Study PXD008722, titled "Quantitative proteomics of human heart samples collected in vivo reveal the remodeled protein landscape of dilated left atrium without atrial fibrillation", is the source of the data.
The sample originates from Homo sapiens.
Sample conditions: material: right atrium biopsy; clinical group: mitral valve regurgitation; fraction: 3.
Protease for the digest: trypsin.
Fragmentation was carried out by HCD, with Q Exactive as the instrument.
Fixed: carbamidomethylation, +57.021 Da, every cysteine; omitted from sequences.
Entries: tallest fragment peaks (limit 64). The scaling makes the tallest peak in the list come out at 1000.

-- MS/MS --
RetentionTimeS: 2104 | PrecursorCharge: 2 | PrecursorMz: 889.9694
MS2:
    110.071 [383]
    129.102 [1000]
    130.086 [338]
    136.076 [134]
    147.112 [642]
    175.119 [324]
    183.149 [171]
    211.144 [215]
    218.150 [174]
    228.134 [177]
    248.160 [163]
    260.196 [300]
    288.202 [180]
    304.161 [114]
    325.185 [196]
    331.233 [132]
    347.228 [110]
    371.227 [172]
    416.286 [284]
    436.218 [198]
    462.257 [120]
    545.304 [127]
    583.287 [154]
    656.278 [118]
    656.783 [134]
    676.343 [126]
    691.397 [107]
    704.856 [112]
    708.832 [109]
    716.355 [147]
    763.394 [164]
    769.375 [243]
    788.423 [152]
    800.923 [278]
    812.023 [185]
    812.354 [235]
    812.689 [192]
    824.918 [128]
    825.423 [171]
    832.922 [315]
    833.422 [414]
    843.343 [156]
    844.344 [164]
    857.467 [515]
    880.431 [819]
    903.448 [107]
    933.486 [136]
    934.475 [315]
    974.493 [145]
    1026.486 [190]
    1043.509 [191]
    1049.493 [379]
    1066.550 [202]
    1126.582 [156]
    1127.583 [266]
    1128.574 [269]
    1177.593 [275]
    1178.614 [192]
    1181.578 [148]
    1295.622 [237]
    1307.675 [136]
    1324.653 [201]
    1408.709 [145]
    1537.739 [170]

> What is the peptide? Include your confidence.
LKELNDW(+3.99)LTKTEER
Probability: 90%

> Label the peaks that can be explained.
175.119 -> y1, 304.161 -> y2, 371.227 -> b3, 704.856 -> y11^2+, 763.394 -> y6, 769.375 -> y12^2+, 824.918 -> y13-NH3^2+, 825.423 -> y13-NH3^2+ isotope, 833.422 -> y13^2+, 903.448 -> b7, 1066.550 -> y8, 1181.578 -> y9, 1295.622 -> y10, 1408.709 -> y11, 1537.739 -> y12

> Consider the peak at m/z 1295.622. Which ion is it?
m/z 1295.622 represents y10, namely the last 10 residues (NDWLTKTEER), charge 1+.

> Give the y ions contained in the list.
y1, y2, y6, y8, y9, y10, y11, y12 and y13.